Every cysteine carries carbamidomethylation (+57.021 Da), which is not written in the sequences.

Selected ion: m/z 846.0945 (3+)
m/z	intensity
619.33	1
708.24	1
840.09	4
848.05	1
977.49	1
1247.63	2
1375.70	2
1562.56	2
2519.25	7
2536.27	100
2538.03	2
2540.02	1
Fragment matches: precursor-H2O+++ (840.09); b10 (1247.63); b11 (1375.70); precursor (2536.27)
First choice: QQK[hydroxyisobutyryl]SNPVHEIQSLDEVTNLDR (very low)
Precursor neutral mass: 2535.262 Da

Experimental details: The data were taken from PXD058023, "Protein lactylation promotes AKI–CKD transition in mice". Species sampled: Mus musculus. The peptides result from digestion with trypsin. Measured on timsTOF Pro. Note that fragments of known charge are reported as if singly charged.